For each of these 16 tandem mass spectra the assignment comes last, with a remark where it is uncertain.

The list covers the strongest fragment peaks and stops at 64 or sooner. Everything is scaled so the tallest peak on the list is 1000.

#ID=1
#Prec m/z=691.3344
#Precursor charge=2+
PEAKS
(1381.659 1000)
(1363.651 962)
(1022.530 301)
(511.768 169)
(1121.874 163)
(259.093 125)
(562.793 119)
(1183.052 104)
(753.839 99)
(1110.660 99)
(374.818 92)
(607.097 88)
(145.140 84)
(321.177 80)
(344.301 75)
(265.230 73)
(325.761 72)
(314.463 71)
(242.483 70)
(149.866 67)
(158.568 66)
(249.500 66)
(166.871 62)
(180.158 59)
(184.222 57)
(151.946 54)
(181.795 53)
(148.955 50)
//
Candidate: EETPQHEPLSSK (confidence 0.90)
Elemental formula: C58H92N16O23
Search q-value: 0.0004
Protein's organism: Mus musculus
Marked peaks: 321.177 = y3, 1022.530 = y9, 511.768 = y9(2+), 259.093 = b2, 1381.659 = parent

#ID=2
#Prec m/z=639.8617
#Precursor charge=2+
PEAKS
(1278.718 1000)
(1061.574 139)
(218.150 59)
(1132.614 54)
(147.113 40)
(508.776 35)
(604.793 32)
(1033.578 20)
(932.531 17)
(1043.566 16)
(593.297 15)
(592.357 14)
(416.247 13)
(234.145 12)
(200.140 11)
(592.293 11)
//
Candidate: IPRPQPAATEAK (confidence 0.90)
Elemental formula: C56H95N17O17
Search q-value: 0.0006
Protein's organism: Mus musculus
Marked peaks: 147.113 = y1, 218.150 = y2, 592.357 = b5, 416.247 = b8(2+), 932.531 = b9, 1061.574 = b10, 1132.614 = b11, 200.140 = y2-H2O, 1043.566 = b10-H2O, 1033.578 = a10, 1278.718 = parent

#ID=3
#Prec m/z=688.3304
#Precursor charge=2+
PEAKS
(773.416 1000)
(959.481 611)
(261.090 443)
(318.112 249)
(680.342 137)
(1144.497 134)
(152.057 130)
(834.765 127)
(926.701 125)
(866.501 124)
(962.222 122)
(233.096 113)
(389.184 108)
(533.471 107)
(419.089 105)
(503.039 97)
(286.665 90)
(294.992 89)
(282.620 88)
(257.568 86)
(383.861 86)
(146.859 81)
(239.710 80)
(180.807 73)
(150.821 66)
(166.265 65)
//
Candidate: MEGVGEPVGGGTSAK (confidence 0.90)
Elemental formula: C56H94N16O22S
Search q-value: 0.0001
Protein's organism: Mus musculus
Marked peaks: 773.416 = y9, 959.481 = y11, 261.090 = b2, 318.112 = b3, 233.096 = a2

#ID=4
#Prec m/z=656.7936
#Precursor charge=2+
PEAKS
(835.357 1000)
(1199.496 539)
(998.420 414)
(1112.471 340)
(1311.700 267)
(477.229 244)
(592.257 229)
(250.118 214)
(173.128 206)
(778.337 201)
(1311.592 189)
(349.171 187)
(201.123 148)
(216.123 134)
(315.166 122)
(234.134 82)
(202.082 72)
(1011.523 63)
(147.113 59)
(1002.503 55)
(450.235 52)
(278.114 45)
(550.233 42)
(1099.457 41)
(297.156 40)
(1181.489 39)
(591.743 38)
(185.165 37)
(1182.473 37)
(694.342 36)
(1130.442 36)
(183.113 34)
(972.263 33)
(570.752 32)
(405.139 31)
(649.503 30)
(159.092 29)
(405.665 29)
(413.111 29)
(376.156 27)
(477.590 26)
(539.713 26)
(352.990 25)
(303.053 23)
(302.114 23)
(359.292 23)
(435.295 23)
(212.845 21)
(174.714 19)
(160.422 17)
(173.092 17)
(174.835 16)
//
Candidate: ISNYGWDQSDK (confidence 0.99)
Elemental formula: C57H81N15O21
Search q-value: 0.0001
Protein's organism: Mus musculus
Marked peaks: 147.113 = y1, 349.171 = y3, 477.229 = y4, 592.257 = y5, 778.337 = y6, 835.357 = y7, 998.420 = y8, 1112.471 = y9, 1199.496 = y10, 201.123 = b2, 315.166 = b3, 1181.489 = y10-H2O, 1182.473 = y10-NH3, 591.743 = y10-NH3(2+), 183.113 = b2-H2O, 297.156 = b3-H2O, 173.128 = a2, 202.082 = internal-SN, 250.118 = internal-NY-CO, 278.114 = internal-NY, 302.114 = internal-WD, 159.092 = imm W

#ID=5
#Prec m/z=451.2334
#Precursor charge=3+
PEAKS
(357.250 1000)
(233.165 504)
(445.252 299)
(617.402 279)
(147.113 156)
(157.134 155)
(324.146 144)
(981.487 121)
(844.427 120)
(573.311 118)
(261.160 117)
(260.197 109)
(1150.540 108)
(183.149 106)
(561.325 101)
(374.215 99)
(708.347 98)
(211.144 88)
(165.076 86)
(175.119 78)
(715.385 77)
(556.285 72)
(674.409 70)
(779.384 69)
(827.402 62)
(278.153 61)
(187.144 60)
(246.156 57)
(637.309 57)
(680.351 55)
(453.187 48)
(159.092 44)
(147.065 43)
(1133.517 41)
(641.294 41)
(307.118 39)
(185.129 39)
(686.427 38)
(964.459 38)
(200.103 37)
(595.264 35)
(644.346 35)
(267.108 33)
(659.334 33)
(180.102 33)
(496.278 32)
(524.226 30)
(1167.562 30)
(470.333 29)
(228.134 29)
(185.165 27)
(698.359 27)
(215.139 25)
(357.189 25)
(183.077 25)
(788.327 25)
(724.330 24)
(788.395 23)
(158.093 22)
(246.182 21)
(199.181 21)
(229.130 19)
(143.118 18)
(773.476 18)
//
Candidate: ALWHEAAQAQAR (confidence 0.99)
Elemental formula: C59H90N20O17
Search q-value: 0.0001
Marked peaks: 175.119 = y1, 246.156 = y2, 374.215 = y3, 445.252 = y4, 573.311 = y5, 644.346 = y6, 715.385 = y7, 844.427 = y8, 981.487 = y9, 1167.562 = y10, 185.129 = b2, 637.309 = b5, 708.347 = b6, 779.384 = b7, 158.093 = y1-NH3, 229.130 = y2-NH3, 357.189 = y3-NH3, 556.285 = y5-NH3, 698.359 = y7-NH3, 827.402 = y8-NH3, 964.459 = y9-NH3, 1150.540 = y10-NH3, 157.134 = a2, 680.351 = a6, 453.187 = internal-WHE, 524.226 = internal-WHEA, 159.092 = imm W

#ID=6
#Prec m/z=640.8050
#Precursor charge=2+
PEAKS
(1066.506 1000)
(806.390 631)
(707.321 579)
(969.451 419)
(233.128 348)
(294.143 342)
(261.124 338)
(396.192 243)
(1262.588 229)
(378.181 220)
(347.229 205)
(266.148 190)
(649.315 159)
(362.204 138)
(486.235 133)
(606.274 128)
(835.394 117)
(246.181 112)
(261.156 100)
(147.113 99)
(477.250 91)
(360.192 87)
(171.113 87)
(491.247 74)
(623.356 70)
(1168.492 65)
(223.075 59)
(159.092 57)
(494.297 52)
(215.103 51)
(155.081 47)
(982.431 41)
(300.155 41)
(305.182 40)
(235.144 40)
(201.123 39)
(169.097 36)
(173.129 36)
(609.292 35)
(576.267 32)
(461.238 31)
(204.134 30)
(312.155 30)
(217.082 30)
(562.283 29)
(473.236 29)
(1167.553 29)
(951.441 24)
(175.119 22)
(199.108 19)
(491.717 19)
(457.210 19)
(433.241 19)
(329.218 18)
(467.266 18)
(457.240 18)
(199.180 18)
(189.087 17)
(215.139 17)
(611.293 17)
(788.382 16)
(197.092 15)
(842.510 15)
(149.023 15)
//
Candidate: (ac)-ATPYVTDETGGK (confidence 0.99)
Elemental formula: C55H85N13O22
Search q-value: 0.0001
Protein's organism: Mus musculus
Marked peaks: 147.113 = y1, 204.134 = y2, 261.156 = y3, 362.204 = y4, 491.247 = y5, 606.274 = y6, 707.321 = y7, 806.390 = y8, 969.451 = y9, 1066.506 = y10, 1167.553 = y11, 215.103 = b2, 312.155 = b3, 473.236 = y5-H2O, 788.382 = y8-H2O, 951.441 = y9-H2O, 197.092 = b2-H2O, 294.143 = b3-H2O, 457.210 = b4-H2O, 171.113 = internal-TP-CO, 173.129 = internal-VT-CO, 189.087 = internal-TD-CO, 199.108 = internal-TP, 201.123 = internal-VT, 217.082 = internal-TD, 233.128 = internal-PY-CO, 261.124 = internal-PY, 360.192 = internal-PYV, 461.238 = internal-TPYV, 576.267 = internal-PYVTD

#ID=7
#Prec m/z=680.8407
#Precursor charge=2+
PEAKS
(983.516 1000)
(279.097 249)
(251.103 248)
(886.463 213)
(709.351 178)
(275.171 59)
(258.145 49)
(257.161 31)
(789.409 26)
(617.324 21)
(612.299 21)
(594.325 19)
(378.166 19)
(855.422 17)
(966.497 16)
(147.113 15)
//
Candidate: DYVPPTANLDQK (confidence 0.99)
Elemental formula: C60H93N15O21
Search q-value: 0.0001
Protein's organism: Mus musculus
Marked peaks: 147.113 = y1, 275.171 = y2, 617.324 = y5, 789.409 = y7, 886.463 = y8, 983.516 = y9, 279.097 = b2, 378.166 = b3, 257.161 = y2-H2O, 258.145 = y2-NH3, 966.497 = y9-NH3, 251.103 = a2, 594.325 = internal-PPTANL, 612.299 = internal-PTANLD

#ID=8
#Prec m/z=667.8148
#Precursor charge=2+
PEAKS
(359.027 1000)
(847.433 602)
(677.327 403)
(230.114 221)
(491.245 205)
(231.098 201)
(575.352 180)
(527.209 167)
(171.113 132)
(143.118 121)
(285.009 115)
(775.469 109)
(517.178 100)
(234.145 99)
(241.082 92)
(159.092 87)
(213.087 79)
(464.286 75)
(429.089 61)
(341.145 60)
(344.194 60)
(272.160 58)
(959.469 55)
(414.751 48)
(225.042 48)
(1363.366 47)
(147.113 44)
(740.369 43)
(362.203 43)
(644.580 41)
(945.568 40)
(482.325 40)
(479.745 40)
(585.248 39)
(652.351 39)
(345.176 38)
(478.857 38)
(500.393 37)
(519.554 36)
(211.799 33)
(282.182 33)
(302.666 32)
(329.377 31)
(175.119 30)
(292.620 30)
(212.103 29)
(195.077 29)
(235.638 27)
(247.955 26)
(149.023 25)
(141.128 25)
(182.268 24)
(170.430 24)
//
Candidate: EETQGLWEQSK (confidence 0.99)
Elemental formula: C57H87N15O22
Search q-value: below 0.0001
Protein's organism: Mus musculus
Marked peaks: 147.113 = y1, 234.145 = y2, 362.203 = y3, 491.245 = y4, 677.327 = y5, 847.433 = y7, 344.194 = y3-H2O, 345.176 = y3-NH3, 241.082 = b2-H2O, 527.209 = b5-H2O, 231.098 = a2, 159.092 = imm W

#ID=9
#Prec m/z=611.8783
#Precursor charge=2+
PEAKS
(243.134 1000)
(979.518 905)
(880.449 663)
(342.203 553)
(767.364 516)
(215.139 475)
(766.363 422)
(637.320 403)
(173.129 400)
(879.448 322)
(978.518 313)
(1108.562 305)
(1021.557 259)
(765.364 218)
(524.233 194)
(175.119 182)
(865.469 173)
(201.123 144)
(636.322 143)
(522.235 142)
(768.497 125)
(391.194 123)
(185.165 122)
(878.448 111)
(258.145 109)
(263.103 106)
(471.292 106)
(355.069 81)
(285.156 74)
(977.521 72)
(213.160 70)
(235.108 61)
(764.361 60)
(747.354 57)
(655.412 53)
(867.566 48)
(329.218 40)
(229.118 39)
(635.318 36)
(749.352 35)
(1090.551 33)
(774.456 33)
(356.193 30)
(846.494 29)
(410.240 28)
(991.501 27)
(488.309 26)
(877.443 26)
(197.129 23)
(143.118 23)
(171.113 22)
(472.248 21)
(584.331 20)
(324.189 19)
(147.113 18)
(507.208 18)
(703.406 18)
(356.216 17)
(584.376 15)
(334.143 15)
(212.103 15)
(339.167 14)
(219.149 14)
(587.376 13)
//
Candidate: VANAVLALPNLK (confidence 0.90)
Elemental formula: C56H99N15O15
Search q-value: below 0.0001
Protein's organism: Mus musculus
Marked peaks: 147.113 = y1, 471.292 = y4, 584.376 = y5, 655.412 = y6, 768.497 = y7, 867.566 = y8, 171.113 = b2, 285.156 = b3, 356.193 = b4, 339.167 = b4-NH3, 143.118 = a2

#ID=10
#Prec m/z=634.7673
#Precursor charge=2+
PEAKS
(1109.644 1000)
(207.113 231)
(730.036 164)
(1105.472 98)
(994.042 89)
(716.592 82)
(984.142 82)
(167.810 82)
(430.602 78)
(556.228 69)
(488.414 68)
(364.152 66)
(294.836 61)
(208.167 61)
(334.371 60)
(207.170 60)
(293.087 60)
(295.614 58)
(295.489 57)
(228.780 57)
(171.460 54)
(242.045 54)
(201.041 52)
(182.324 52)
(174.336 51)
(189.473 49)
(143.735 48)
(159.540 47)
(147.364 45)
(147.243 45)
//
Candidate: YAEQQDEEEK (confidence 0.60)
Marked peaks: 1105.472 = y9, 364.152 = b3, 207.113 = a2

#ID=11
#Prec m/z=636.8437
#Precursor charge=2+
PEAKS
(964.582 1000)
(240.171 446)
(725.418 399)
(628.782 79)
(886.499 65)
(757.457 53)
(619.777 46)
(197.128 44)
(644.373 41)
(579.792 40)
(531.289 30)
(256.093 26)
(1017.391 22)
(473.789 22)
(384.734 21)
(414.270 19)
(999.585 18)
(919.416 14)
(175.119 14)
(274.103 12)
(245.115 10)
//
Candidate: GSELELLQEVR (confidence 0.90)
Elemental formula: C54H93N15O20
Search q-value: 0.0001
Protein's organism: Mus musculus
Marked peaks: 175.119 = y1, 531.289 = y4, 644.373 = y5, 757.457 = y6, 886.499 = y7, 999.585 = y8, 274.103 = b3, 256.093 = b3-H2O

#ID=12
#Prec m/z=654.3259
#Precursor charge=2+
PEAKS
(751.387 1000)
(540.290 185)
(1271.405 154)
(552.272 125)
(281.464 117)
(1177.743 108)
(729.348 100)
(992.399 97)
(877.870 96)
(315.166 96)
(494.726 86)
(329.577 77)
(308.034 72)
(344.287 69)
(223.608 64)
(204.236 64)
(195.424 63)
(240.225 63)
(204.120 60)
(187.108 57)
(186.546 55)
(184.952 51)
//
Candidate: SVQAGNPGGPGPGGR (confidence 0.90)
Elemental formula: C53H86N20O19
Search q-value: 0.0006
Protein's organism: Mus musculus
Marked peaks: 540.290 = y6, 751.387 = y9, 187.108 = b2, 315.166 = b3

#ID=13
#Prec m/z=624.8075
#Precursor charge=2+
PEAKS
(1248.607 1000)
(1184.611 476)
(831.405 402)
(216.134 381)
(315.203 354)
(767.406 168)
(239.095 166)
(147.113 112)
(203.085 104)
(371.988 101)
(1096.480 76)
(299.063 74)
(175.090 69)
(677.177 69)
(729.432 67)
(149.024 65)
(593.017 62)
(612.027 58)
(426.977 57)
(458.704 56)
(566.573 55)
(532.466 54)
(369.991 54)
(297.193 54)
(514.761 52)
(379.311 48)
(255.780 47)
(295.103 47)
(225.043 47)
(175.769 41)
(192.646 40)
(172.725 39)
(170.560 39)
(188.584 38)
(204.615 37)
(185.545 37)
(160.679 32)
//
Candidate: AMSKPM(ox)GGSAPAK (confidence 0.90)
Elemental formula: C51H89N15O17S2
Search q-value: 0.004
Protein's organism: Mus musculus
Marked peaks: 147.113 = y1, 315.203 = y3, 831.405 = y9, 203.085 = b2, 297.193 = y3-H2O, 767.406 = y9-CH4SO, 514.761 = y11-H2O(2+), 458.704 = b10-H2O(2+), 175.090 = a2, 1248.607 = parent

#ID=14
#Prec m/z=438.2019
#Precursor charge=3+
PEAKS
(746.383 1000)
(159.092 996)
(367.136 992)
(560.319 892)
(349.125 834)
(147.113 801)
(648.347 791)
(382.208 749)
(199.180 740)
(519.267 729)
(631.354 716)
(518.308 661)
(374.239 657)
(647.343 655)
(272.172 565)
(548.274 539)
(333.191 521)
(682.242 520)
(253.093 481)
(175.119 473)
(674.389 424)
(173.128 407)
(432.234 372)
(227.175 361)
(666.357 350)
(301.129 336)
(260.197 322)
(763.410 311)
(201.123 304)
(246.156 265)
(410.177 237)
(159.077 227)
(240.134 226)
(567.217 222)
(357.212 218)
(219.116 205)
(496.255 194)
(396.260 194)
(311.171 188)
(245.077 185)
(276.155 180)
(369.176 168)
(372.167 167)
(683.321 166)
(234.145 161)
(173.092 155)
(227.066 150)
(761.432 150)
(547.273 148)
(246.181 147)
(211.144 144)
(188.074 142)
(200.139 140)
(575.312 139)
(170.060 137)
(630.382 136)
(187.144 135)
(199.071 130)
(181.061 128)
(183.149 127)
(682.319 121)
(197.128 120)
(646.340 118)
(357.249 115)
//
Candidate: HDNAEDAWNLK (confidence 0.99)
Elemental formula: C56H81N17O20
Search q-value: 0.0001
Protein's organism: Mus musculus
Marked peaks: 147.113 = y1, 260.197 = y2, 374.239 = y3, 560.319 = y4, 631.354 = y5, 746.383 = y6, 253.093 = b2, 367.136 = b3, 567.217 = b5, 682.242 = b6, 357.212 = y3-NH3, 349.125 = b3-H2O, 372.167 = internal-AWN, 159.092 = imm W

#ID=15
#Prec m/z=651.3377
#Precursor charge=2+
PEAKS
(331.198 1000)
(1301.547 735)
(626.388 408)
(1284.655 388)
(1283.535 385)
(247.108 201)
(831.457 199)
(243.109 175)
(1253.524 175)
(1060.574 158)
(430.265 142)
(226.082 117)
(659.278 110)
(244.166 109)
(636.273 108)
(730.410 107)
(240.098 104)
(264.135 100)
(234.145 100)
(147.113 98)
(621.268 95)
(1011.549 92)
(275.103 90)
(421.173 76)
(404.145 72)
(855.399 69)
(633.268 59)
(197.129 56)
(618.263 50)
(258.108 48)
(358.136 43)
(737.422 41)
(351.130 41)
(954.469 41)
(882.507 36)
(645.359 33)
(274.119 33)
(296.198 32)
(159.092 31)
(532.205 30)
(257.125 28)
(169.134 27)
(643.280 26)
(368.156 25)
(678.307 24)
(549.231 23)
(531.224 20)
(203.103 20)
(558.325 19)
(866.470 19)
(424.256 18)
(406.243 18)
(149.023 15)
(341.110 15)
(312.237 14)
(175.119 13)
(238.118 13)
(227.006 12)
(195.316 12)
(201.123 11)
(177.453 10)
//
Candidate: NQDITTASVQPK (confidence 0.90)
Elemental formula: C54H92N16O21
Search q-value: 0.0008
Protein's organism: Mus musculus
Marked peaks: 147.113 = y1, 244.166 = y2, 558.325 = y5, 730.410 = y7, 831.457 = y8, 243.109 = b2, 358.136 = b3, 226.082 = b2-NH3, 341.110 = b3-NH3

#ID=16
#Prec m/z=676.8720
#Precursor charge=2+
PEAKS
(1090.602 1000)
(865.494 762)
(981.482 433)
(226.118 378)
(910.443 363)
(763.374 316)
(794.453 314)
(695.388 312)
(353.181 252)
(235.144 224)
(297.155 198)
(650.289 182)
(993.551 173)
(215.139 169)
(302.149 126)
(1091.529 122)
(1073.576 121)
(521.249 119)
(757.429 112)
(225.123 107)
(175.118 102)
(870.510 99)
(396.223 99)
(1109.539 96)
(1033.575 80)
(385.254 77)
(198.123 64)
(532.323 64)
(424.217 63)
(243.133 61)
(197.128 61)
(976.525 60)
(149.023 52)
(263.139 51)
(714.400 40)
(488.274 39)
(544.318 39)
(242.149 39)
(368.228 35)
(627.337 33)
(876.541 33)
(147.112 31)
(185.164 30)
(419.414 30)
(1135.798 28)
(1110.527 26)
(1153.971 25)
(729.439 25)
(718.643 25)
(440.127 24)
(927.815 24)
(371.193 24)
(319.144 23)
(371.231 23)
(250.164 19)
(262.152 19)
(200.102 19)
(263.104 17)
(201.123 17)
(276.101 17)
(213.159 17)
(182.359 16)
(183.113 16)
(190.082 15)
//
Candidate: VYPQAVYFPIR (confidence 0.99)
Elemental formula: C67H97N15O15
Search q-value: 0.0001
Protein's organism: Mus musculus
Marked peaks: 175.118 = y1, 385.254 = y3, 532.323 = y4, 695.388 = y5, 794.453 = y6, 865.494 = y7, 993.551 = y8, 1090.602 = y9, 627.337 = y10(2+), 263.139 = b2, 368.228 = y3-NH3, 976.525 = y8-NH3, 1073.576 = y9-NH3, 235.144 = a2, 198.123 = internal-PQ-CO, 200.102 = internal-QA, 226.118 = internal-PQ, 297.155 = internal-PQA, 396.223 = internal-PQAV

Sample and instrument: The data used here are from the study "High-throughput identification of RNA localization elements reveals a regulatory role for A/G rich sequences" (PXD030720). The sample is from Mus musculus. Proteolytic enzyme: trypsin. The instrument used was Q Exactive HF. The peak lists were processed by MaxQuant, which moves fragments of known charge to their 1+ m/z.